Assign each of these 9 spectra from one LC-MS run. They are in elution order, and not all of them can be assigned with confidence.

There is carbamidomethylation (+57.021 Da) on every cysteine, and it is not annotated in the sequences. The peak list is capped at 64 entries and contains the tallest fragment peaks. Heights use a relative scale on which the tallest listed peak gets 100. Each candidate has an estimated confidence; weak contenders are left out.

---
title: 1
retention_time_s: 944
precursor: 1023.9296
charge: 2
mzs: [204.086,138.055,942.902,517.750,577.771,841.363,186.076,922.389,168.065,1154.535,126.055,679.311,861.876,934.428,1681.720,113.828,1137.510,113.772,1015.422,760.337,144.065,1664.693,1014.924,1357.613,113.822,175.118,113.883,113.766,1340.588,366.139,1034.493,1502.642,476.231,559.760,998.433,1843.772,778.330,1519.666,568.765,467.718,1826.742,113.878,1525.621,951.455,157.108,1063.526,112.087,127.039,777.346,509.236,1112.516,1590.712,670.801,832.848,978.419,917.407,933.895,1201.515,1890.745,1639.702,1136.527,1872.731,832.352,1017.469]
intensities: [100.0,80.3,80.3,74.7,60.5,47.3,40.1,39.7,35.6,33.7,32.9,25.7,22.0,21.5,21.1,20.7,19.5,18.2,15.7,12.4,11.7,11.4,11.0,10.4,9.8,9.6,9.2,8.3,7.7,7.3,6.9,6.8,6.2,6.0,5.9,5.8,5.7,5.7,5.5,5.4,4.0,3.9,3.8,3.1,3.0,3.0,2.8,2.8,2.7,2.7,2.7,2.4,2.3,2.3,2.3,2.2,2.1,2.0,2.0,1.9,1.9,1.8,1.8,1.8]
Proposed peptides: no reliable match

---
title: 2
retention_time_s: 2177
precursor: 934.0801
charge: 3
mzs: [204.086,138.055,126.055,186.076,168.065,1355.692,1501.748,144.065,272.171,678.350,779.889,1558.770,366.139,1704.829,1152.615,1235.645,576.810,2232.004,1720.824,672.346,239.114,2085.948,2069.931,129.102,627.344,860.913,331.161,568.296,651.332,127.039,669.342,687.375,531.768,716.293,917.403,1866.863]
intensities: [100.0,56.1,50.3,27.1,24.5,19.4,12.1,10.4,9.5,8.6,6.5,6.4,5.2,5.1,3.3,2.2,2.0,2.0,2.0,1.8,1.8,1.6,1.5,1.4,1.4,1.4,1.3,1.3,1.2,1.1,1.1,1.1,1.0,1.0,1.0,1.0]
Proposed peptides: {"THNLTNLSPR with an N-glycan of composition HexNAc5Hex3Fuc1 (+1647.613 Da) (unlocalised)": "90%"}
Peak identities: 272.17 -> y2; 687.38 -> y6; 239.11 -> b2; 138.06 -> HexNAc fragment oxonium; 144.07 -> HexNAc fragment oxonium; 168.07 -> HexNAc-2H2O oxonium; 186.08 -> HexNAc-H2O oxonium; 204.09 -> HexNAc oxonium; 366.14 -> HexHexNAc oxonium; 576.81 -> Y0++; 678.35 -> Y1++; 779.89 -> Y2++; 860.91 -> Y3++; 1152.62 -> Y0; 1355.69 -> Y1; 1501.75 -> Y1+Fuc; 1558.77 -> Y2; 1704.83 -> Y2+Fuc; 1720.82 -> Y3

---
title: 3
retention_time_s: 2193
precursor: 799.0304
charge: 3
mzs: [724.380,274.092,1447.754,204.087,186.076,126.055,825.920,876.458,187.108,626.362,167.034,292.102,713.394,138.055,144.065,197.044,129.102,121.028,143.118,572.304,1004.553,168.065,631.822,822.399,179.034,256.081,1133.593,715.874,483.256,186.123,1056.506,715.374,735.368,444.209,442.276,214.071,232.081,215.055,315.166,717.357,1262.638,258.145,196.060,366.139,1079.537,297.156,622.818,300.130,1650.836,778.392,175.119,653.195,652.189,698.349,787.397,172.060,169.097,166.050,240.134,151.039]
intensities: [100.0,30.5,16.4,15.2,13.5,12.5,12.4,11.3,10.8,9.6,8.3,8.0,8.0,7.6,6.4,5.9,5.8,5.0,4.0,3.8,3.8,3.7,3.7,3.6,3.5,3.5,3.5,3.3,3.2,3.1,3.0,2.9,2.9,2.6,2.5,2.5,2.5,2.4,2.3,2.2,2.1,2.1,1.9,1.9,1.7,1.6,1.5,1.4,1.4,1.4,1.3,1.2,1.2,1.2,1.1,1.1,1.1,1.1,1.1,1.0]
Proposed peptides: {"GKEEKYSPSPLGR and O-linked sugar of composition HexNAc1Hex1NeuAc2 (+947.323 Da), position not fixed by the fragments": "90%"}
Peak identities: 175.12 -> y1; 442.28 -> y4; 626.36 -> y6; 713.39 -> y7; 876.46 -> y8; 1004.55 -> y9; 1133.59 -> y10; 1262.64 -> y11; 631.82 -> y11++; 186.12 -> b2; 315.17 -> b3; 444.21 -> b4; 572.30 -> b5; 735.37 -> b6; 822.40 -> b7; 622.82 -> y11-H2O++; 169.10 -> b2-NH3; 297.16 -> b3-H2O; 717.36 -> b6-H2O; 138.06 -> HexNAc fragment oxonium; 144.07 -> HexNAc fragment oxonium; 168.07 -> HexNAc-2H2O oxonium; 186.08 -> HexNAc-H2O oxonium; 204.09 -> HexNAc oxonium; 274.09 -> NeuAc-H2O oxonium; 292.10 -> NeuAc oxonium; 366.14 -> HexHexNAc oxonium; 483.26 -> Y0+++; 724.38 -> Y0++; 825.92 -> Y1++; 1447.75 -> Y0; 1650.84 -> Y1; 240.13 -> int(KE-H2O); 258.15 -> int(KE)

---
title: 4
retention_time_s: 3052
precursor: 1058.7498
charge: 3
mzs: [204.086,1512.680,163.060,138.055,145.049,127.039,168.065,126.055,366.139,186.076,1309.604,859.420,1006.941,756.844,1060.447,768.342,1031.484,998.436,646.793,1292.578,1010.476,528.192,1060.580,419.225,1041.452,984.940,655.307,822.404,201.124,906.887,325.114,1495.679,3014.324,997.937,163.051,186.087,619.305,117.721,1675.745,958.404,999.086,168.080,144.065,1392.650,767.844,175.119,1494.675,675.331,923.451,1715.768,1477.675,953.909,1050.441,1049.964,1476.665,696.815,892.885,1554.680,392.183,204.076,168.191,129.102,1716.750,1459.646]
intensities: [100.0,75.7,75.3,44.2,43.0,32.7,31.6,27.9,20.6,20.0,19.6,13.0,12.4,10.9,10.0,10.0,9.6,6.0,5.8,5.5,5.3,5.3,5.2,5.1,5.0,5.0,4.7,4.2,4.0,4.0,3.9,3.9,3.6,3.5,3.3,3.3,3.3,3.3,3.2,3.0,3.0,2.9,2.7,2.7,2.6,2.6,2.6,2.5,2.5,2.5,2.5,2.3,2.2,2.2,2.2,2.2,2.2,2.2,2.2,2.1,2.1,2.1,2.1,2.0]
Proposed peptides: {"NAN(+1864.63)STFEELER": "90%"}
Formula: C124H200N18O77 | Mass error: -0.4 ppm | Intensity explained: 51% | Cleavages seen: 6 of 10
Peak identities: 175.12 -> y1; 675.33 -> y5; 822.40 -> y6; 923.45 -> y7; 1010.48 -> y8; 186.09 -> b2; 168.08 -> b2-H2O; 138.06 -> HexNAc fragment oxonium; 144.07 -> HexNAc fragment oxonium; 168.07 -> HexNAc-2H2O oxonium; 186.08 -> HexNAc-H2O oxonium; 204.09 -> HexNAc oxonium; 366.14 -> HexHexNAc oxonium; 528.19 -> Hex2HexNAc oxonium; 655.31 -> Y0++; 756.84 -> Y1++; 1309.60 -> Y0; 1512.68 -> Y1; 1715.77 -> Y2

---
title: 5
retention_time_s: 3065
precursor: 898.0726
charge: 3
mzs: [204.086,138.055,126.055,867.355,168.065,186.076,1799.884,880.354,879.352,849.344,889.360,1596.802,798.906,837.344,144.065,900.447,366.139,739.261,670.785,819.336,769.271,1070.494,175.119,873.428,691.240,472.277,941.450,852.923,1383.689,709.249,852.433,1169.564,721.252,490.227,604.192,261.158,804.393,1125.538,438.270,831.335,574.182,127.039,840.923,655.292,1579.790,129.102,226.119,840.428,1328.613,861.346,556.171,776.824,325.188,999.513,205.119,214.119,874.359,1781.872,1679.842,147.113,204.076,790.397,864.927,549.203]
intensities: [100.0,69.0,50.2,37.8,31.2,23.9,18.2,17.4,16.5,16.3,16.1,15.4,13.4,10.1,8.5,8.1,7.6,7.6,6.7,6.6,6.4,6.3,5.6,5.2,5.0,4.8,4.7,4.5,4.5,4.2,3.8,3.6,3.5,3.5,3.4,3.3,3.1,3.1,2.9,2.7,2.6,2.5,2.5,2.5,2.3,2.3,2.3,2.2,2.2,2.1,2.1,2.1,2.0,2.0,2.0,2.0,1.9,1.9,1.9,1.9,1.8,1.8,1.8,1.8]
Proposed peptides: {"N(+1095.40)VTLVEHSNMPVEK": "90%"}
Formula: C110H182N22O53S | Mass error: +0.6 ppm | Intensity explained: 54% | Cleavages seen: 7 of 13
Peak identities: 147.11 -> y1; 472.28 -> y4; 804.39 -> y7; 941.45 -> y8; 1070.49 -> y9; 1169.56 -> y10; 1383.69 -> y12; 214.12 -> b2; 1125.54 -> b10; 129.10 -> y1-H2O; 138.06 -> HexNAc fragment oxonium; 144.07 -> HexNAc fragment oxonium; 168.07 -> HexNAc-2H2O oxonium; 186.08 -> HexNAc-H2O oxonium; 204.09 -> HexNAc oxonium; 366.14 -> HexHexNAc oxonium; 798.91 -> Y0++; 900.45 -> Y1++; 1596.80 -> Y0; 1799.88 -> Y1

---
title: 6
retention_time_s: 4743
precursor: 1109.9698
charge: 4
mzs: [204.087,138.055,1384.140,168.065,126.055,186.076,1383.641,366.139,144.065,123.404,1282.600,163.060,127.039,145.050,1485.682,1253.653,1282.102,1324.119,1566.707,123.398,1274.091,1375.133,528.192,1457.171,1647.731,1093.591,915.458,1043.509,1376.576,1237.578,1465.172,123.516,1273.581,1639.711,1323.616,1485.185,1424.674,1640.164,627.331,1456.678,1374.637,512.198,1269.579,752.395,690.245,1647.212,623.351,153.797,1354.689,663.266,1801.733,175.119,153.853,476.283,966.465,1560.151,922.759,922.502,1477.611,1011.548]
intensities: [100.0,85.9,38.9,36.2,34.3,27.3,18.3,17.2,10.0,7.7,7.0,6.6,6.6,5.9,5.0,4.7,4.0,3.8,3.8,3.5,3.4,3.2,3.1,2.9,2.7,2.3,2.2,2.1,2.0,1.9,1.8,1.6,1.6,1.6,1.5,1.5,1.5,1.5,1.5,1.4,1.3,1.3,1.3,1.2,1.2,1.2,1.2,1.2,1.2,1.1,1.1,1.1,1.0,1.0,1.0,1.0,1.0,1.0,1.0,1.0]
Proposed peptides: {"LDCHHENTTTTPIQYEFSLTR with an N-glycan of about 1874 Da, composition not settled": "90%"}
Peak identities: 175.12 -> y1; 476.28 -> y4; 623.35 -> y5; 752.40 -> y6; 915.46 -> y7; 1043.51 -> y8; 1253.65 -> y10; 627.33 -> y10++; 1354.69 -> y11; 663.27 -> b5; 138.06 -> HexNAc fragment oxonium; 144.07 -> HexNAc fragment oxonium; 168.07 -> HexNAc-2H2O oxonium; 186.08 -> HexNAc-H2O oxonium; 204.09 -> HexNAc oxonium; 366.14 -> HexHexNAc oxonium; 512.20 -> HexHexNAcFuc oxonium; 528.19 -> Hex2HexNAc oxonium; 922.76 -> Y1+++; 1282.10 -> Y0++; 1383.64 -> Y1++; 1456.68 -> Y1+Fuc++; 1485.19 -> Y2++; 1282.60 -> Y0++ M+1; 1384.14 -> Y1++ M+1; 1457.17 -> Y1+Fuc++ M+1; 1485.68 -> Y2++ M+1

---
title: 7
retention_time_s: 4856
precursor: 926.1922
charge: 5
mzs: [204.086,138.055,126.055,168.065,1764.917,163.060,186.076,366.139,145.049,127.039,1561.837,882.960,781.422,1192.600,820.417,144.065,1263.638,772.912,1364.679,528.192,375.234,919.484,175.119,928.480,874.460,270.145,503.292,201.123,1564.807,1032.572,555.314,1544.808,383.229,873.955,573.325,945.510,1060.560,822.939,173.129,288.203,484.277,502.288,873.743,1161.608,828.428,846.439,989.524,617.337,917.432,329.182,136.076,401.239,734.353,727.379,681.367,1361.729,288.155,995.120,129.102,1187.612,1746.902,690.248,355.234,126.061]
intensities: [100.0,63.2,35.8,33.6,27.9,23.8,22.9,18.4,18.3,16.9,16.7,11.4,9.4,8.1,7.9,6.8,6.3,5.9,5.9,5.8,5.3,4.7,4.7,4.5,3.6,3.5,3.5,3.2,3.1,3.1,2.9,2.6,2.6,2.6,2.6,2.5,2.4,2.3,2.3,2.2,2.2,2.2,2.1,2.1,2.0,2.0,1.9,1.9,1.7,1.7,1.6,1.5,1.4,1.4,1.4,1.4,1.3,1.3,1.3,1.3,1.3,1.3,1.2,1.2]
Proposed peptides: {"VTSLTACLVNQSLR, glycosylated (about 3065 Da of glycan, composition uncertain)": "90%"}
Peak identities: 175.12 -> y1; 288.20 -> y2; 375.23 -> y3; 503.29 -> y4; 617.34 -> y5; 989.52 -> y8; 1060.56 -> y9; 1161.61 -> y10; 1361.73 -> y12; 681.37 -> y12++; 201.12 -> b2; 288.16 -> b3; 401.24 -> b4; 502.29 -> b5; 573.33 -> b6; 846.44 -> b8; 945.51 -> b9; 1187.61 -> b11; 270.15 -> b3-H2O; 383.23 -> b4-H2O; 484.28 -> b5-H2O; 555.31 -> b6-H2O; 828.43 -> b8-H2O; 173.13 -> a2; 138.06 -> HexNAc fragment oxonium; 144.07 -> HexNAc fragment oxonium; 168.07 -> HexNAc-2H2O oxonium; 186.08 -> HexNAc-H2O oxonium; 204.09 -> HexNAc oxonium; 366.14 -> HexHexNAc oxonium; 528.19 -> Hex2HexNAc oxonium; 781.42 -> Y0++; 882.96 -> Y1++; 1561.84 -> Y0; 1764.92 -> Y1; 329.18 -> int(QSL)

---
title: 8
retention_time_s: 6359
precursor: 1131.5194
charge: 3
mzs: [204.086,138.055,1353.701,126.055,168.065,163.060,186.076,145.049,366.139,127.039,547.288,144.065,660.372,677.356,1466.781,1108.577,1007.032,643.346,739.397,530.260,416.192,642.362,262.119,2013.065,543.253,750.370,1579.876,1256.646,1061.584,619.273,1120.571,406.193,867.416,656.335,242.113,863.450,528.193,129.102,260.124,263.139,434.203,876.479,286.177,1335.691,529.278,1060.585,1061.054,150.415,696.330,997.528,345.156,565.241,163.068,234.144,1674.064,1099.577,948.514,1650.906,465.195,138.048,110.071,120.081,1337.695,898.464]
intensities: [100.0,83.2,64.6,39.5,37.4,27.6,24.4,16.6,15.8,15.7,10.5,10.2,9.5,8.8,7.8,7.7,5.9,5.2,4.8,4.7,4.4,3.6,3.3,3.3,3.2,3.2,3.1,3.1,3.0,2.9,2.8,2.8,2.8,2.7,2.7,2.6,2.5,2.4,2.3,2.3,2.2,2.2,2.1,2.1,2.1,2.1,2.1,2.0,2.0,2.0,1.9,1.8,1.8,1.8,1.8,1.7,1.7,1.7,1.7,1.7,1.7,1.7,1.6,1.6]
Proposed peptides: {"N(+1378.48)FTALIPGTTVEILHGDSK as its M+1 isotope": "90%"}
Formula: C142H231N25O69 | Intensity explained: 76% | Cleavages seen: 12 of 18
Peak identities: 234.14 -> y2; 406.19 -> y4; 543.25 -> y5; 656.34 -> y6; 898.46 -> y8; 997.53 -> y9; 1256.65 -> y12; 1353.70 -> y13; 677.36 -> y13++; 1466.78 -> y14; 1579.88 -> y15; 1650.91 -> y16; 876.48 -> y17++; 262.12 -> b2; 434.20 -> b4; 547.29 -> b5; 660.37 -> b6; 129.10 -> y1-H2O; 1335.69 -> y13-H2O; 345.16 -> b3-H2O; 416.19 -> b4-H2O; 529.28 -> b5-H2O; 530.26 -> b5-NH3; 642.36 -> b6-H2O; 643.35 -> b6-NH3; 138.06 -> HexNAc fragment oxonium; 144.07 -> HexNAc fragment oxonium; 168.07 -> HexNAc-2H2O oxonium; 186.08 -> HexNAc-H2O oxonium; 204.09 -> HexNAc oxonium; 366.14 -> HexHexNAc oxonium; 528.19 -> Hex2HexNAc oxonium; 1007.03 -> Y0++; 1108.58 -> Y1++; 2013.07 -> Y0; 242.11 -> int(GTT-H2O); 260.12 -> int(GTT); 286.18 -> int(TAL); 110.07 -> imm. H; 120.08 -> imm. F

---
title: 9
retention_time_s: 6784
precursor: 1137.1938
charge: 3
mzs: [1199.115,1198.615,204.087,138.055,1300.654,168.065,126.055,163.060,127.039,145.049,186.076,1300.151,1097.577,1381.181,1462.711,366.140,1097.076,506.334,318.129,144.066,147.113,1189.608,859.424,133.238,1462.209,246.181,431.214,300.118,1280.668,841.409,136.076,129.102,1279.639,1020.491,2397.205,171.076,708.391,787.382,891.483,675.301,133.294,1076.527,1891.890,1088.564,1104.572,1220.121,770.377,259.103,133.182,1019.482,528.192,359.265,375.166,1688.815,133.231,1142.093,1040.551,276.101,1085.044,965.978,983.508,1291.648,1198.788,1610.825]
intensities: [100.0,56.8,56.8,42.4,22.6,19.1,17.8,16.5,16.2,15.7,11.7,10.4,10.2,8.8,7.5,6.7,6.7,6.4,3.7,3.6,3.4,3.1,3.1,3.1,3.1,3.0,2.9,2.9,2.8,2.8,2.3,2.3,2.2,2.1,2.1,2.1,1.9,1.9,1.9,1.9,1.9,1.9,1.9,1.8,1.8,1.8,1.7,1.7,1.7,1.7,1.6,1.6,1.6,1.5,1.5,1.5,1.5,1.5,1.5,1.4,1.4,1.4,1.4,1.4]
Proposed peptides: {"STEILQDLTDRN(+1216.42)VSDFLVK": "90%"}
Formula: C141H233N27O69 | Mass error: +1.2 ppm | Intensity explained: 76% | Cleavages seen: 8 of 18
Peak identities: 147.11 -> y1; 246.18 -> y2; 359.27 -> y3; 506.33 -> y4; 708.39 -> y6; 318.13 -> b3; 431.21 -> b4; 787.38 -> b7; 129.10 -> y1-H2O; 171.08 -> b2-H2O; 300.12 -> b3-H2O; 983.51 -> b9-H2O; 965.98 -> b17-NH3++; 138.06 -> HexNAc fragment oxonium; 144.07 -> HexNAc fragment oxonium; 168.07 -> HexNAc-2H2O oxonium; 186.08 -> HexNAc-H2O oxonium; 204.09 -> HexNAc oxonium; 366.14 -> HexHexNAc oxonium; 528.19 -> Hex2HexNAc oxonium; 1097.08 -> Y0++; 1198.62 -> Y1++; 1300.15 -> Y2++; 1381.18 -> Y3++; 1462.21 -> Y4++; 1097.58 -> Y0++ M+1; 1199.12 -> Y1++ M+1; 1300.65 -> Y2++ M+1; 1462.71 -> Y4++ M+1

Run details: Origin (species): Bos taurus. Conditions of this sample: material: rod outer segment membranes. The sample was digested using trypsin. These are HCD spectra acquired on Orbitrap Exploris 480.